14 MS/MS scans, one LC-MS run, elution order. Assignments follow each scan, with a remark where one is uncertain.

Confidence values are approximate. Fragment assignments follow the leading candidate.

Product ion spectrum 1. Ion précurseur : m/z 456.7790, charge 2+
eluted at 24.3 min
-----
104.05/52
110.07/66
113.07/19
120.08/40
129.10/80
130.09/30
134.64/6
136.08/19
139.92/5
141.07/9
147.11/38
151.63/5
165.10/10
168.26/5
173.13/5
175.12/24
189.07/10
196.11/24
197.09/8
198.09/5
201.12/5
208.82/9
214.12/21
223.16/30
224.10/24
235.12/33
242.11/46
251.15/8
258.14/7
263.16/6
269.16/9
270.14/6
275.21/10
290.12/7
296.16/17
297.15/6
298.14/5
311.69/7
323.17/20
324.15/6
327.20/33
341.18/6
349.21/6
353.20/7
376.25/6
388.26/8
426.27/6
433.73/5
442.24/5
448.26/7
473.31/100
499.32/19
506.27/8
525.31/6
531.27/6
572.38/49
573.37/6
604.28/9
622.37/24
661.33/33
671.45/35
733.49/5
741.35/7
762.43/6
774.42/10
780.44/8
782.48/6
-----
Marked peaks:
- 113.07: a_1
- 129.10: y_1-H2O
- 130.09: y_1-NH3
- 141.07: b_1
- 147.11: y_1
- 214.12: a_2
- 224.10: b_2-H2O
- 242.11: b_2
- 275.21: y_2
- 323.17: b_3-H2O
- 324.15: b_3-NH3
- 327.20: int PTK
- 341.18: b_3
- 376.25: y_3
- 426.27: int VPTK
- 448.26: precursor-NH3++
- 473.31: y_4
- 572.38: y_5
- 671.45: y_6
Candidate peptides:
1. [Delta:H(2)C(2)]-NTVVPTKK, fair
Observed mass: 911.543 Da

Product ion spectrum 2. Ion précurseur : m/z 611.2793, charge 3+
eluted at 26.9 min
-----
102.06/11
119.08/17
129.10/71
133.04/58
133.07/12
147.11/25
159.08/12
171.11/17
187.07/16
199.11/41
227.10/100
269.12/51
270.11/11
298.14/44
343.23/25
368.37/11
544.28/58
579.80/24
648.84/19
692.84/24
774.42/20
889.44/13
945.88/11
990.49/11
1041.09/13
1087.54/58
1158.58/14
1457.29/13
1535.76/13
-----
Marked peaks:
- 102.06: a_1
- 129.10: y_1-H2O
- 133.04: imm. C(cam)
- 147.11: y_1
- 159.08: a_2
- 187.07: b_2
- 270.11: b_3-H2O
- 298.14: int PEA
- 343.23: y_3
- 544.28: y_9++
- 579.80: y_10++
- 692.84: y_12++
- 774.42: y_6
- 889.44: y_7
- 990.49: y_8
- 1087.54: y_9
- 1158.58: y_10
Candidate peptides:
1. EGTC[Carbamidomethyl]PEAPTDE[Methyl]C[Carbamidomethyl]KPVK, fair
2. EGTC[Carbamidomethyl]PEAPTDEC[Carbamidomethyl]K[Methyl]PVK, speculative
Same sequence; the site is what is uncertain.
From protein: Serotransferrin (TF, P02787)
Taxon: Homo sapiens
Observed mass: 1830.816 Da

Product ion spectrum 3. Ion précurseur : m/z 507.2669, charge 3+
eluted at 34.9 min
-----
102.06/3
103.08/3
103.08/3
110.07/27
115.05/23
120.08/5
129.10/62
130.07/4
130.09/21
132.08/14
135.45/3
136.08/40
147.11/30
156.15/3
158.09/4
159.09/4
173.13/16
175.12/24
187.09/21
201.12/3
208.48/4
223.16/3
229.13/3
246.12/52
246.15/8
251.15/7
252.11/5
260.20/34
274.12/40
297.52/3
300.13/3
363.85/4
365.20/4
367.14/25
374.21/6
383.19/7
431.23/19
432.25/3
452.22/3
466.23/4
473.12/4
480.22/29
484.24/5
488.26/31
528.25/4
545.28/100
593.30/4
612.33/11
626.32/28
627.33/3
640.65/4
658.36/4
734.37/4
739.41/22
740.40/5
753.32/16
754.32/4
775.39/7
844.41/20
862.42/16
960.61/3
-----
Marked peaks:
- 136.08: imm. Y
- 158.09: y_1-NH3
- 175.12: y_1
- 229.13: y_2-NH3
- 246.15: y_2
- 374.21: y_4
- 383.19: int PGLD
- 431.23: y_5
- 488.26: y_6
- 528.25: y_7-NH3
- 545.28: y_7
- 593.30: b_13-H2O++
- 612.33: b_6
- 658.36: y_8
- 775.39: b_7
- 844.41: b_8-H2O
- 862.42: b_8
Candidate peptides:
1. KPGLDTYSLGGGGAAR, firm
Explained intensity: 35%
From protein: Alpha-N-acetylglucosaminidase (NAGLU, P54802)
Taxon: Homo sapiens
Observed mass: 1518.779 Da

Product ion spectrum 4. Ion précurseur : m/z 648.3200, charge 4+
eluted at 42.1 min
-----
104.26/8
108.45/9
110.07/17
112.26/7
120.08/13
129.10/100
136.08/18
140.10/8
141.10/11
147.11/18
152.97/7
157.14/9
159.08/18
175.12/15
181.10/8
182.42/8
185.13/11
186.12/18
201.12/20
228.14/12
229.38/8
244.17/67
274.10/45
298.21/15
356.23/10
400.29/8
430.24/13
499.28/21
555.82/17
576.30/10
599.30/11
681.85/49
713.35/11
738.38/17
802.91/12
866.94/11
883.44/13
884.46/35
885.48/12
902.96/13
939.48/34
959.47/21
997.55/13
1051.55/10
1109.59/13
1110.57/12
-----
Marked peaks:
- 110.07: imm. H
- 159.08: b_2
- 175.12: y_1
- 274.10: b_3
- 430.24: y_4
- 681.85: y_12++
- 738.38: y_13++
- 866.94: y_15++
- 959.47: y_17++
Candidate peptides:
1. TGDLGDINAEQLPGREHLNEPGTR via the M+1 peak, tentative
2. TGDLGDINAEQ[Deamidated]LPGREHLNEPGTR, speculative
3. TGDLGDIN[Deamidated]AEQLPGREHLNEPGTR, speculative
From protein: Phospholipase A-2-activating protein (PLAA, Q9Y263)
Taxon: Homo sapiens
Observed mass: 2589.251 Da (M+1 peak)

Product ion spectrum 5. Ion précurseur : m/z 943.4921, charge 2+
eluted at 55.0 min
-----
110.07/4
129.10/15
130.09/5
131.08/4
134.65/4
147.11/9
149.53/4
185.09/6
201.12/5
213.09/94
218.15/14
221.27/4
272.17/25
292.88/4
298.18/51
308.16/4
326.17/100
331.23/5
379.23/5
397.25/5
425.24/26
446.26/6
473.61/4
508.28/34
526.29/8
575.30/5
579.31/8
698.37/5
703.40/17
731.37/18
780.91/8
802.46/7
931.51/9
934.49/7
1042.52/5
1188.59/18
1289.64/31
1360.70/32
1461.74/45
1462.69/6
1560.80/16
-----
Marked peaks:
- 129.10: y_1-H2O
- 130.09: y_1-NH3
- 147.11: y_1
- 185.09: a_2
- 201.12: y_2-NH3
- 213.09: b_2
- 218.15: y_2
- 298.18: a_3
- 308.16: b_3-H2O
- 326.17: b_3
- 331.23: y_3
- 397.25: a_4
- 425.24: b_4
- 446.26: y_4
- 508.28: b_5-H2O
- 526.29: b_5
- 575.30: y_5
- 579.31: b_6-H2O
- 698.37: b_7
- 703.40: y_6
- 731.37: y_13++
- 780.91: y_14++
- 802.46: y_7
- 931.51: y_8
- 934.49: precursor-H2O++
- 1188.59: y_10
- 1289.64: y_11
- 1360.70: y_12
- 1461.74: y_13
- 1560.80: y_14
Candidate peptides:
1. [Delta:H(2)C(2)]-EGIVTATEQEVKEDIAK, good
Explained intensity: 90%
From protein: Heat shock protein 75 kDa, mitochondrial (TRAP1, Q12931)
Taxon: Homo sapiens
Observed mass: 1884.970 Da

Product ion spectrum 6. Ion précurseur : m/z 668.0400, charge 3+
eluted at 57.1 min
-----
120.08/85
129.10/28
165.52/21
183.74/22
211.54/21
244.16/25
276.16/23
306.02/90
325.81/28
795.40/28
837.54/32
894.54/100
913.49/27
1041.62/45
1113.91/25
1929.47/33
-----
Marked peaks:
- 120.08: imm. F
- 129.10: y_1-H2O
- 244.16: y_2
- 837.54: y_7
- 894.54: y_8
- 1041.62: y_9
Candidate peptides:
1. M[Oxidation]SVQNLATVFGPNILRPK via the M+1 peak, tentative
Observed mass: 2001.098 Da (M+1 peak)

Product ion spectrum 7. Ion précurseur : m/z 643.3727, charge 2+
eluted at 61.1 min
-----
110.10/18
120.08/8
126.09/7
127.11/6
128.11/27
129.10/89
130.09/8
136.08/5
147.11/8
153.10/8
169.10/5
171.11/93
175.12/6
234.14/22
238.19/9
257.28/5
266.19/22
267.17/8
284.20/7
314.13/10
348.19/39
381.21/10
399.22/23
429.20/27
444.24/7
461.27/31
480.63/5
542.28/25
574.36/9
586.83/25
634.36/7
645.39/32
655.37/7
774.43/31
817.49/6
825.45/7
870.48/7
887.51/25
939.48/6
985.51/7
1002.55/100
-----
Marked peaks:
- 126.09: imm. K(ac)-NH3
- 129.10: y_1-H2O
- 130.09: y_1-NH3
- 147.11: y_1
- 234.14: y_2
- 266.19: b_2-H2O
- 267.17: b_2-NH3
- 284.20: b_2
- 348.19: y_3
- 381.21: b_3-H2O
- 399.22: b_3
- 429.20: int DLEA
- 444.24: y_4-NH3
- 461.27: y_4
- 574.36: y_5
- 586.83: y_10++
- 634.36: precursor-H2O++
- 645.39: y_6
- 774.43: y_7
- 870.48: y_8-NH3
- 887.51: y_8
- 985.51: y_9-NH3
- 1002.55: y_9
Candidate peptides:
1. LK[Acetyl]DLEALLNSK, tentative
2. [Acetyl]-LKDLEALLNSK, speculative
Same sequence; the site is what is uncertain.
From protein: Prelamin-A/C (LMNA, P02545)
Taxon: Homo sapiens
Observed mass: 1284.731 Da

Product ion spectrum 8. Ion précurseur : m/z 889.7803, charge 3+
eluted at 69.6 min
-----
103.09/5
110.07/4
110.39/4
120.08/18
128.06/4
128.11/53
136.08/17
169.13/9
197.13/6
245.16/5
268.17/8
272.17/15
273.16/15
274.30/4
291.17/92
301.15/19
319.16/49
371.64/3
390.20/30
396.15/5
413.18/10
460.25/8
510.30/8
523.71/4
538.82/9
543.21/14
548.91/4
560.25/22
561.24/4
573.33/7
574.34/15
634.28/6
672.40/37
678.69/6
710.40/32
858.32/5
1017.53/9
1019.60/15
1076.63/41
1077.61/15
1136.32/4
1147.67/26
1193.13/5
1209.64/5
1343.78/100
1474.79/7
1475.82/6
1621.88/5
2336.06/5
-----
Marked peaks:
- 110.07: imm. H
- 120.08: imm. F
- 128.11: a_1
- 136.08: imm. Y
- 169.13: int PV-CO
- 197.13: int PV
- 268.17: int PVA
- 272.17: y_2
- 291.17: a_2
- 301.15: b_2-H2O
- 319.16: b_2
- 390.20: b_3
- 413.18: int PSNN
- 460.25: y_4
- 510.30: y_9++
- 538.82: y_10++
- 560.25: int PSNNF
- 573.33: y_5
- 574.34: y_11++
- 634.28: b_5
- 672.40: y_13++
- 710.40: y_6
- 1017.53: y_19++
- 1019.60: y_9
- 1076.63: y_10
- 1147.67: y_11
- 1343.78: y_13
- 1474.79: y_14
- 1621.88: y_15
Candidate peptides:
1. [Acetyl]-IYAEDPSNNFMPVAGPLVHLSTPR, good
Explained intensity: 85%
From protein: Methylcrotonoyl-CoA carboxylase subunit alpha, mitochondrial (MCCC1, Q96RQ3)
Taxon: Homo sapiens
Observed mass: 2666.319 Da

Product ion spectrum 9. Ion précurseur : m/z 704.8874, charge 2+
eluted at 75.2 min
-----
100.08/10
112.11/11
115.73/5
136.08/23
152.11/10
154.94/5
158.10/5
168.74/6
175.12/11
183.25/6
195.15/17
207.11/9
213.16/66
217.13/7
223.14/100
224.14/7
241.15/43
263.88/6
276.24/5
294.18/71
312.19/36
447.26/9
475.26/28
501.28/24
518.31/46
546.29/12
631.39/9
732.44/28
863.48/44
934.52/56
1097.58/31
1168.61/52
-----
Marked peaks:
- 112.11: a_1
- 136.08: imm. Y
- 158.10: y_1-NH3
- 175.12: y_1
- 213.16: a_2
- 223.14: b_2-H2O
- 241.15: b_2
- 294.18: b_3-H2O
- 312.19: b_3
- 447.26: a_4
- 475.26: b_4
- 501.28: y_4-NH3
- 518.31: y_4
- 546.29: b_5
- 631.39: y_5
- 732.44: y_6
- 863.48: y_7
- 934.52: y_8
- 1097.58: y_9
- 1168.61: y_10
Candidate peptides:
1. [Delta:H(2)C(2)]-LTAYAMTIPFVR, good
Explained intensity: 88%
From protein: Trifunctional enzyme subunit alpha, mitochondrial (HADHA, P40939)
Taxon: Homo sapiens
Observed mass: 1407.760 Da

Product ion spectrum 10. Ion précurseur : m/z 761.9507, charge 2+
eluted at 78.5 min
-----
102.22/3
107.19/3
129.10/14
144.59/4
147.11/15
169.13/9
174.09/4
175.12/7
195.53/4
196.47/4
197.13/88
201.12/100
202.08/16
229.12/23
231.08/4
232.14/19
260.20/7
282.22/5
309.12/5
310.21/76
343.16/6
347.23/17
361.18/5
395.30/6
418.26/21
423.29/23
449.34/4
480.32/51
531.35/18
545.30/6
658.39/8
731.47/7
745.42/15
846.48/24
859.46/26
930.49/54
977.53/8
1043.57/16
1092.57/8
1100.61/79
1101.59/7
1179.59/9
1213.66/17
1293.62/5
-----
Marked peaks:
- 169.13: a_2
- 174.09: int NS-CO
- 175.12: y_1
- 197.13: b_2
- 201.12: int SL
- 202.08: int NS
- 232.14: y_2
- 282.22: a_3
- 310.21: b_3
- 361.18: y_3
- 395.30: a_4
- 423.29: b_4
- 480.32: b_5
- 545.30: y_5
- 658.39: y_6
- 745.42: y_7
- 859.46: y_8
- 930.49: y_9
- 1043.57: y_10
- 1100.61: y_11
Candidate peptides:
1. [Delta:H(2)C(2)]-LGLLGLANSLAIEGR, good
Explained intensity: 72%
From protein: Peroxisomal multifunctional enzyme type 2 (HSD17B4, P51659)
Taxon: Homo sapiens
Observed mass: 1521.887 Da

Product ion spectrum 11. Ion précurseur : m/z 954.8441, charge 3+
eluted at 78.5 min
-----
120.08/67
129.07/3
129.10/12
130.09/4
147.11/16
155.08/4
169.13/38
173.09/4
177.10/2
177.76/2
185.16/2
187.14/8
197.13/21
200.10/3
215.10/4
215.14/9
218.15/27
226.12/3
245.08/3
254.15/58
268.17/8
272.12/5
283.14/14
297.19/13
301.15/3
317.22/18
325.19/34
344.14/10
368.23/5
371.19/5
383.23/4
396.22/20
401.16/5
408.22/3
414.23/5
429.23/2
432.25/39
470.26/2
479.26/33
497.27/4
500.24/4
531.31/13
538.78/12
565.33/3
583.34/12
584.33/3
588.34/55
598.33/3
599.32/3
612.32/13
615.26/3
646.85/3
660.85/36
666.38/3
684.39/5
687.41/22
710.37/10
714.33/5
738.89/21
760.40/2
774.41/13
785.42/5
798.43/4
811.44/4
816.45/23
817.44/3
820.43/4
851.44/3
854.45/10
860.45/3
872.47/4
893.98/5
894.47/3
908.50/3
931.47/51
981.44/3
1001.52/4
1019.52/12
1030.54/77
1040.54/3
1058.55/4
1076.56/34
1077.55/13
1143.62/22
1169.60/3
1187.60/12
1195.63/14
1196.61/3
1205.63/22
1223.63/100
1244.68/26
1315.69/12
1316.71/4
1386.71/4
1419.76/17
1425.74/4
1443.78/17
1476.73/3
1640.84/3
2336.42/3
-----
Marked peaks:
- 120.08: imm. F
- 129.07: int GA
- 129.10: y_1-H2O
- 130.09: y_1-NH3
- 147.11: y_1
- 155.08: int AT-H2O
- 169.13: int PV-CO
- 173.09: int AT
- 187.14: int LT-CO
- 197.13: int PV
- 200.10: int GAA
- 215.10: int VD
- 215.14: int LT
- 218.15: y_2
- 245.08: int DE
- 254.15: int PVG
- 272.12: int GVD
- 301.15: int GAAT
- 317.22: y_3
- 325.19: int PVGA
- 344.14: int VDE
- 371.19: int VGVD
- 383.23: b_3
- 396.22: int PVGAA
- 401.16: int DEVG
- 414.23: y_4-H2O
- 432.25: y_4
- 470.26: b_4
- 497.27: int PVGAAT
- 531.31: y_5
- 538.78: b_10++
- 565.33: b_5-H2O
- 583.34: b_5
- 588.34: y_6
- 612.32: b_11++
- 660.85: b_12++
- 666.38: b_6-H2O
- 684.39: b_6
- 687.41: y_7
- 710.37: b_13++
- 738.89: b_14++
- 774.41: b_15++
- 798.43: y_8-H2O
- 811.44: y_17-H2O++
- 816.45: y_8
- 851.44: b_17-H2O++
- 854.45: b_8-H2O
- 860.45: b_17++
- 872.47: b_8
- 893.98: y_18++
- 931.47: y_9
- 1030.54: y_10
- 1058.55: b_10-H2O
- 1076.56: b_10
- 1143.62: y_11
- 1205.63: b_11-H2O
- 1223.63: b_11
- 1244.68: y_12
- 1419.76: b_13
- 1443.78: y_15
Candidate peptides:
1. [Delta:H(2)C(2)]-KLDSLTTSFGFPVGAATLVDEVGVDVAK, tentative
Observed mass: 2861.510 Da

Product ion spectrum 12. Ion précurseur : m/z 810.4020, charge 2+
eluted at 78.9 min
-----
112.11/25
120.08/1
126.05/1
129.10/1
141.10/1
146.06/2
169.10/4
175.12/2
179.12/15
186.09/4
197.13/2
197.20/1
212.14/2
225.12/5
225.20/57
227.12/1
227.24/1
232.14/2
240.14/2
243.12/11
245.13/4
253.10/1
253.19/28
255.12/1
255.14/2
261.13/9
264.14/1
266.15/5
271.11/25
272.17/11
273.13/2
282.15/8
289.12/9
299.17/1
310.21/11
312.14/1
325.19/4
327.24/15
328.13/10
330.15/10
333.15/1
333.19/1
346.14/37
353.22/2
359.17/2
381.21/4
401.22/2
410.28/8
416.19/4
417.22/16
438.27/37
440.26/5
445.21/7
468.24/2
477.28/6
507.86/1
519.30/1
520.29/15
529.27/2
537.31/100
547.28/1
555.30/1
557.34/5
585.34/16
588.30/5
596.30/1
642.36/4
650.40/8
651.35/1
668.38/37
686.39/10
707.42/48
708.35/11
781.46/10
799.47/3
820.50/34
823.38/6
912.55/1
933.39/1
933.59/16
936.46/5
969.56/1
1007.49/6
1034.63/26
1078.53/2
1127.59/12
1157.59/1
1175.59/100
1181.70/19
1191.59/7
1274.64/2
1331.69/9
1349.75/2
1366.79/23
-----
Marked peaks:
- 175.12: y_1
- 225.12: b_2-CH4SO
- 232.14: y_2
- 240.14: int PAA
- 261.13: a_2
- 271.11: b_2-H2O
- 282.15: b_3-CH4SO
- 289.12: b_2
- 325.19: int GVPA
- 328.13: b_3-H2O
- 333.19: y_3
- 346.14: b_3
- 353.22: int VGVP
- 381.21: b_4-CH4SO
- 417.22: a_4
- 445.21: b_4
- 468.24: int PAALD
- 588.30: y_11++
- 708.35: y_6
- 823.38: y_7
- 936.46: y_8
- 1007.49: y_9
- 1078.53: y_10
- 1157.59: y_11-H2O
- 1175.59: y_11
- 1331.69: y_13
Candidate peptides:
1. [Acetyl]-M[Oxidation]VGVPAALDMMLTGR, good
Explained intensity: 29%
From protein: Trifunctional enzyme subunit alpha, mitochondrial (HADHA, P40939)
Taxon: Homo sapiens
Observed mass: 1618.789 Da

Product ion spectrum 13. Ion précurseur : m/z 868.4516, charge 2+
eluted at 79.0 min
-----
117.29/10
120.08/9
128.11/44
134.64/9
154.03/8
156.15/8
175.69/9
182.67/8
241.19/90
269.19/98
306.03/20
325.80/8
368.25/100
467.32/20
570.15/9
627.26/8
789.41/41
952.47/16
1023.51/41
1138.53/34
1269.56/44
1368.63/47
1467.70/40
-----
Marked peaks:
- 128.11: a_1
- 241.19: a_2
- 269.19: b_2
- 368.25: b_3
- 467.32: b_4
- 789.41: y_7
- 952.47: y_8
- 1023.51: y_9
- 1138.53: y_10
- 1269.56: y_11
- 1368.63: y_12
- 1467.70: y_13
Candidate peptides:
1. [Acetyl]-IIVVMDAYGSELVER, fair
Observed mass: 1734.889 Da

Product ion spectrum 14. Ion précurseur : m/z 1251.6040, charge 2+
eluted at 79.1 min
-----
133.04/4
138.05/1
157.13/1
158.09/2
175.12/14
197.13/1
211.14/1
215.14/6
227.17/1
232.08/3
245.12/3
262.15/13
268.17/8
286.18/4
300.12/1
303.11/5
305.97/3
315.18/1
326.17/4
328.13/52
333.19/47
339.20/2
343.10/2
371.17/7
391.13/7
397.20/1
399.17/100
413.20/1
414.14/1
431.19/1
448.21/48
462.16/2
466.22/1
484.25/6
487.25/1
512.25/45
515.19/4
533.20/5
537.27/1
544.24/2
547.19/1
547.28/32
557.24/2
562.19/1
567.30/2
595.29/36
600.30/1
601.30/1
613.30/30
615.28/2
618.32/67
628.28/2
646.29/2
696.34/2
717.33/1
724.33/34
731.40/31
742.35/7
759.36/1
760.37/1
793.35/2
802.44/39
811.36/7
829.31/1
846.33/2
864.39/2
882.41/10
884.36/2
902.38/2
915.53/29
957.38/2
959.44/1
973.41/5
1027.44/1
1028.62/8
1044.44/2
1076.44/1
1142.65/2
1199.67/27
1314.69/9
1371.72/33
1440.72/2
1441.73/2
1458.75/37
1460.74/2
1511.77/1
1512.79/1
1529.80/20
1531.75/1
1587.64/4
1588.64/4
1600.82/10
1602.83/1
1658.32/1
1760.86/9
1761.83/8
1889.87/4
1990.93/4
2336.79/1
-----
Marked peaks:
- 133.04: imm. C(cam)
- 158.09: y_1-NH3
- 175.12: y_1
- 197.13: int LT-H2O
- 215.14: int LT
- 227.17: int IL
- 232.08: int C[Carbamidomethyl]A
- 245.12: y_2-NH3
- 262.15: y_2
- 268.17: int ALT-H2O
- 286.18: int ALT
- 303.11: int C[Carbamidomethyl]AA
- 315.18: y_3-H2O
- 328.13: b_3
- 333.19: y_3
- 371.17: a_4
- 391.13: int TEC[Carbamidomethyl]
- 399.17: b_4
- 431.19: y_4-NH3
- 448.21: y_4
- 462.16: int TEC[Carbamidomethyl]A
- 512.25: b_5
- 547.28: y_5
- 595.29: b_6-H2O
- 601.30: y_6-NH3
- 613.30: b_6
- 618.32: y_6
- 724.33: b_7-H2O
- 731.40: y_7
- 742.35: b_7
- 802.44: y_8
- 884.36: b_8-H2O
- 902.38: b_8
- 915.53: y_9
- 973.41: b_9
- 1028.62: y_10
- 1044.44: b_10
- 1142.65: y_11
- 1199.67: y_12
- 1314.69: y_13
- 1371.72: y_14
- 1441.73: y_15-NH3
- 1458.75: y_15
- 1511.77: y_16-H2O
- 1529.80: y_16
- 1600.82: y_17
- 1760.86: y_18
Candidate peptides:
1. C[Pyro-carbamidomethyl]LAALTEC[Carbamidomethyl]AASGDGNILALAVDASR, fair
Observed mass: 2501.193 Da

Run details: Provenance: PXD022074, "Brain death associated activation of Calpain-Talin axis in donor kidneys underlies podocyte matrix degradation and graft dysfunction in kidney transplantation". This sample is of Homo sapiens origin. Experimental condition: run type: fraction series; material: kidney cortex biopsy, pooled; fraction: gel slice 10. The protein sample was treated with trypsin for digestion. Spectrometer: Q Exactive HF.